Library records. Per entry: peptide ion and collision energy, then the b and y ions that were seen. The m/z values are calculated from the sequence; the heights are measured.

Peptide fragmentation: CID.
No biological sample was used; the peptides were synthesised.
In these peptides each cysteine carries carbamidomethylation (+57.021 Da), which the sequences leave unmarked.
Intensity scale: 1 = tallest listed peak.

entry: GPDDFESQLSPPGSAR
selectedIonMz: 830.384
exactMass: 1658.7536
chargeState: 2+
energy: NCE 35
masses: [584.315,1076.453,671.347,784.431,989.421,999.522,487.262,912.490,1128.564,661.246,876.337,1275.633,385.135,748.278,1173.506,1485.649,390.210,532.204,1414.612]
heights: [1.00,0.46,0.34,0.12,0.11,0.11,0.06,0.05,0.05,0.04,0.04,0.03,0.02,0.02,0.02,0.02,0.01,0.01,0.01]
ion: ["y6","b10","y7","y8","b9","y10","y5","y9","y11","b6","b8","y12","b4","b7","b11","b15","y4","b5","b14"]

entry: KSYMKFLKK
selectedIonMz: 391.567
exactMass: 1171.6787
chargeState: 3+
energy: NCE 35
masses: [522.799,513.794,268.184,535.360,147.113,510.238,479.283,638.333,898.486,275.208,319.670,332.231,663.455]
heights: [1.00,0.43,0.25,0.16,0.09,0.07,0.06,0.06,0.06,0.03,0.02,0.02,0.01]
ion: ["y8++","b8++","y4++","y4","y1","b4","y7++","b5","b7","y2","b5++","y5++","y5"]

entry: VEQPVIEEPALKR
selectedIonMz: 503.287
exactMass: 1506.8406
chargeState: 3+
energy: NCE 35
masses: [576.343,640.372,421.740,229.118,357.177,704.893,478.282,292.698,527.816,584.388]
heights: [1.00,0.76,0.21,0.16,0.13,0.08,0.05,0.03,0.03,0.02]
ion: ["y10++","y11++","y7++","b2","b3","y12++","y8++","y5++","y9++","y5"]

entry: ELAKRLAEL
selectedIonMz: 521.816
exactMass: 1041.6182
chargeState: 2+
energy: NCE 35
masses: [456.269,400.753,457.295,800.499,243.134,601.367,729.462,782.488,391.748,598.367]
heights: [1.00,0.44,0.44,0.44,0.31,0.31,0.19,0.19,0.12,0.12]
ion: ["b8++","y7++","y8++","y7","b2","y5","y6","b7","b7++","b5"]

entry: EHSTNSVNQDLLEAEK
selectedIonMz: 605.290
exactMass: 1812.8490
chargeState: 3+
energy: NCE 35
masses: [530.269,1059.532,755.332,817.430,589.319,556.734,656.263,834.379,476.235,702.403,378.170,499.220,669.818,734.339,945.489,347.193,473.248,435.191,769.858,613.276,869.375,569.231,579.804,623.320,351.705,276.155,328.635,774.381,267.109]
heights: [1.00,0.63,0.45,0.36,0.30,0.26,0.24,0.24,0.23,0.23,0.21,0.21,0.15,0.15,0.15,0.12,0.12,0.09,0.08,0.07,0.06,0.05,0.05,0.04,0.03,0.02,0.02,0.02,0.01]
ion: ["y9++","y9","b7","y7","y5","b10++","b6","b15++","y4","y6","b7++","b9++","b12++","b13++","y8","y3","y8++","b8++","b14++","b11++","b8","b5","y10++","y11++","y6++","y2","b6++","y14++","b2"]

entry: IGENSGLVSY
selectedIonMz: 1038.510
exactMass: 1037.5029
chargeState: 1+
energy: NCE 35
masses: [770.404,857.436,671.336,558.252,625.319,501.230,739.362,414.198,868.405,538.287,925.426]
heights: [1.00,0.34,0.30,0.13,0.09,0.08,0.08,0.06,0.06,0.04,0.02]
ion: ["b8","b9","b7","b6","y6","b5","y7","b4","y8","y5","y9"]

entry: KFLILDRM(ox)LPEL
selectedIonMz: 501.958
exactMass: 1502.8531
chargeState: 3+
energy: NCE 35
masses: [686.886,573.839,688.386,358.197,622.365,445.226,774.418]
heights: [1.00,0.32,0.18,0.15,0.05,0.02,0.02]
ion: ["b11++","b9++","y11++","y3","b10++","y7++","y6"]

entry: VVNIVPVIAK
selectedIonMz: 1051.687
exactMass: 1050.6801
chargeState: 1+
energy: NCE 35
masses: [527.355,426.271,525.340,834.545,905.582,626.424,721.461,853.551,622.392,331.234,739.508,313.187,952.619]
heights: [1.00,0.19,0.15,0.12,0.12,0.09,0.09,0.08,0.07,0.05,0.05,0.03,0.02]
ion: ["y5","b4","b5","b8","b9","y6","b7","y8","b6","y3","y7","b3","y9"]

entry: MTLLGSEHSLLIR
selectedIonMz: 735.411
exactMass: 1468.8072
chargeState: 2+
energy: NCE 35
masses: [1011.558,619.367,562.825,954.537,867.505,601.403,1124.642,669.891,1295.703,346.180,401.287,506.283,869.419,1069.535,1182.619,514.371,459.264,1237.726,956.451,288.203,603.317,434.256,516.285,535.271,648.355,738.462,1338.774,233.095,369.735,435.213]
heights: [1.00,0.48,0.29,0.25,0.23,0.22,0.20,0.17,0.13,0.11,0.11,0.10,0.09,0.08,0.08,0.07,0.06,0.06,0.05,0.04,0.04,0.02,0.02,0.02,0.02,0.02,0.02,0.01,0.01,0.01]
ion: ["y9","y11++","y10++","y8","y7","y5","y10","y12++","b12","b3","y3","y9++","b8","b10","b11","y4","b4","y11","b9","y2","b6","y7++","b5","b10++","b12++","y6","y12","b2","y6++","b8++"]

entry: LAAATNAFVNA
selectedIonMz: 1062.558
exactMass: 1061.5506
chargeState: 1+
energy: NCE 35
masses: [859.467,973.510,760.399,613.330,878.437,736.362,807.400,542.293,635.315,949.474,428.250]
heights: [1.00,0.61,0.36,0.18,0.16,0.08,0.07,0.05,0.04,0.03,0.01]
ion: ["b9","b10","b8","b7","y9","y7","y8","b6","y6","y10","b5"]

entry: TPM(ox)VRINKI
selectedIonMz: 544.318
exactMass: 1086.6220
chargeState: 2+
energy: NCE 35
masses: [478.771,487.324,493.794,445.212,828.440,643.425,742.493,889.529,260.197,714.397,199.108,371.750,414.723,601.313,374.240,956.535]
heights: [1.00,0.54,0.40,0.25,0.12,0.07,0.07,0.07,0.05,0.05,0.04,0.04,0.04,0.04,0.03,0.02]
ion: ["b8++","y4","y8++","b4","b7","y5","y6","y7","y2","b6","b2","y6++","b7++","b5","y3","b8"]

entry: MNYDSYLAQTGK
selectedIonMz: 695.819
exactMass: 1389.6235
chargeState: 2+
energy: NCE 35
masses: [1145.547,982.484,504.278,867.457,617.362,780.425,433.241,246.091,524.181,305.182,958.398,887.360,409.154,1086.456,611.213,1259.590,630.299,774.276,1187.504,573.277,204.134,1244.525,434.232]
heights: [1.00,0.81,0.79,0.60,0.53,0.43,0.35,0.28,0.25,0.24,0.24,0.23,0.22,0.21,0.15,0.14,0.13,0.13,0.12,0.11,0.04,0.04,0.03]
ion: ["y10","y9","y5","y8","y6","y7","y4","b2","b4","y3","b8","b7","b3","b9","b5","y11","y11++","b6","b10","y10++","y2","b11","y8++"]

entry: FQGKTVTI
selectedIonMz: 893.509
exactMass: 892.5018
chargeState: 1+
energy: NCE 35
masses: [661.367,762.414,562.298,618.382,461.251,276.134,333.156,561.361]
heights: [1.00,0.56,0.21,0.21,0.12,0.08,0.03,0.03]
ion: ["b6","b7","b5","y6","b4","b2","b3","y5"]

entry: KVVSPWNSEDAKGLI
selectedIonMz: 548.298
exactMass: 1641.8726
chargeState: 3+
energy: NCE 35
masses: [756.396,616.366,449.743,699.854,327.239,832.441,473.746,697.403,745.409,416.724,658.828,811.446,406.227,414.271,501.340,615.312,349.205,671.344,511.324,607.296,430.302,571.777,708.362,946.484,302.207,898.478,373.208]
heights: [1.00,0.58,0.22,0.22,0.18,0.18,0.17,0.17,0.17,0.16,0.14,0.13,0.12,0.12,0.12,0.12,0.08,0.08,0.07,0.07,0.05,0.05,0.04,0.04,0.03,0.03,0.01]
ion: ["b14++","y6","b8++","b13++","b3","y8","y9++","b6","y7","y8++","y12++","b7","b7++","b4","y5","y11++","b6++","b12++","b5","b11++","y4","b10++","y13++","y9","y3","b8","y7++"]